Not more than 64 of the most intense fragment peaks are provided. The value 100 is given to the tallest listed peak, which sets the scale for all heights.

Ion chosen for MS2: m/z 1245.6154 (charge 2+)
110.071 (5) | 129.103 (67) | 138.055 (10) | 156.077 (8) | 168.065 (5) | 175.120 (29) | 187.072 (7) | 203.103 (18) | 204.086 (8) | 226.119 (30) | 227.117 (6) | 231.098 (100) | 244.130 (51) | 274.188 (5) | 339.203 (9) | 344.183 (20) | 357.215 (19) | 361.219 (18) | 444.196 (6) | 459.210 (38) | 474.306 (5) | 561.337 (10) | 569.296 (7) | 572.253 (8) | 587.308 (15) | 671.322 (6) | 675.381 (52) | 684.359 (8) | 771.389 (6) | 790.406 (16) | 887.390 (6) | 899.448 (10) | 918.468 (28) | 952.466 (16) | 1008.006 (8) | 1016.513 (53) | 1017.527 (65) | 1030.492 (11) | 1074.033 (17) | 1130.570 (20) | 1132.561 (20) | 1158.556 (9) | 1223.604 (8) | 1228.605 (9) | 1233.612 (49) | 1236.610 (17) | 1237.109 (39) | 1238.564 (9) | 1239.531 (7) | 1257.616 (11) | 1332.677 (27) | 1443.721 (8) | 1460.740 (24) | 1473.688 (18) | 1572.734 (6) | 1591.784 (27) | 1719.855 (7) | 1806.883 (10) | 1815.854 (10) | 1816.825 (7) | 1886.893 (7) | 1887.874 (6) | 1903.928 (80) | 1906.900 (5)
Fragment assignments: 129.103 y1-18 | 203.103 a2 | 231.098 b2 | 244.130 int DK | 344.183 b3 | 357.215 int IDK | 444.196 int PSQM | 459.210 b4 | 561.337 y5 | 569.296 b5-18 | 572.253 int PSQMQ | 587.308 b5 | 671.322 b12-17(2+) | 675.381 y6 | 684.359 b6 | 771.389 b7 | 790.406 y7 | 899.448 b8 | 918.468 y8 | 952.466 y17(2+) | 1008.006 y18-17(2+) | 1016.513 y18(2+) | 1017.527 y9 | 1030.492 b9 | 1074.033 y19(2+) | 1130.570 y20(2+) | 1132.561 y10 | 1158.556 b10 | 1233.612 y11 | 1236.610 parent-18(2+) | 1237.109 parent-17(2+) | 1257.616 b11 | 1332.677 y12 | 1443.721 y13-17 | 1460.740 y13 | 1473.688 b13 | 1572.734 b14 | 1591.784 y14 | 1719.855 y15 | 1806.883 y16 | 1815.854 b16 | 1886.893 y17-17 | 1903.928 y17
Match: TEIDKPSQMQVTDVQDNSIS[+27.9949]VK (favoured, 65%); else TEIDKPSQMQVTDVQDNS[+27.9949]ISVK (outside chance, 25%)
Taxon: Homo sapiens; Neutral mass: 2489.216 Da

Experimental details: The sample analysed here came from Homo sapiens. The study asks how growing human bone marrow mesenchymal stem cells as 3D aggregates under wave motion changes the yield, cargo and function of their extracellular vesicles compared with standard 2D culture. EV protein cargo from 2D and 3D cultures was profiled by proteomics in triplicate, with each sample split into high-pH fractions. Experimental condition: strain: primary bone marrow mesenchymal stem cells; material: extracellular vesicles from conditioned medium; treatment: 3D dynamic aggregate culture; medium: alpha-MEM with 10% EV-depleted fetal bovine serum; extract: PEG precipitation, S-trap digest, high pH reversed-phase fractionation. The proteins were cleaved with trypsin. Instrument for these spectra: Q Exactive HF.